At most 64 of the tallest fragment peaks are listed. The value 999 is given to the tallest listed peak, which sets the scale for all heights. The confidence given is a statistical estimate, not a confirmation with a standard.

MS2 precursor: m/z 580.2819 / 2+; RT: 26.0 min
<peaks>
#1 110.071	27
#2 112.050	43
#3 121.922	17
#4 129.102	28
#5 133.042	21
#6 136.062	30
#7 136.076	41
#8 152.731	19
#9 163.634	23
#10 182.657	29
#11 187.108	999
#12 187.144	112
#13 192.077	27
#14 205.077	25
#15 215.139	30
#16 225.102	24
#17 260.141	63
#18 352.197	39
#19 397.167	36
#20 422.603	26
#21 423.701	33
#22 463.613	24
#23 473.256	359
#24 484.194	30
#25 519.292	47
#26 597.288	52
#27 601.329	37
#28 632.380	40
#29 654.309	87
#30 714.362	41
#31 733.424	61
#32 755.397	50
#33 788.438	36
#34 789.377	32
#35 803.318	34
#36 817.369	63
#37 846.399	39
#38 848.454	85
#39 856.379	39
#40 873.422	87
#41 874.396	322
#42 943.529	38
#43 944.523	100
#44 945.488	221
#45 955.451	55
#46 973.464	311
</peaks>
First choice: VC(+57.02)HSLGYGVPA
Confidence: 99%
Competing matches: -
Mods: carbamidomethylation on C2
Monoisotopic mass: 1158.5492 Da
Mass error: +0.1 ppm
Matched intensity: 54%
Bonds covered: 7 of 10
Organism: Ferrimicrobium acidiphilum
Precursor neutral mass: 1158.549 Da
Residues whose order the peaks leave open: V1-H3, P10-A11
Identified fragments:
- 110.071: Imm-H
- 136.076: Imm-Y
- 187.108: y2
- 225.102: HS internal
- 397.167: b3
- 484.194: b4
- 597.288: b5
- 654.309: b6
- 789.377: a7
- 817.369: b7
- 846.399: a8
- 856.379: b8-H2O
- 874.396: b8
- 955.451: b9-H2O
- 973.464: b9

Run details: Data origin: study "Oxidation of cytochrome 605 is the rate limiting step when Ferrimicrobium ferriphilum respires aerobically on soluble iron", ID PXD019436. The sample originates from Ferrimicrobium acidiphilum DSM 19497. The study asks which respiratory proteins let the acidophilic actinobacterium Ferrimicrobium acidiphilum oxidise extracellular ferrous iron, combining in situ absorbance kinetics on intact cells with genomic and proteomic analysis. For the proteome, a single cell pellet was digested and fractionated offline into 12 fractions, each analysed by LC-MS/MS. Proteins were proteolysed with trypsin. Acquired on Orbitrap Fusion with HCD.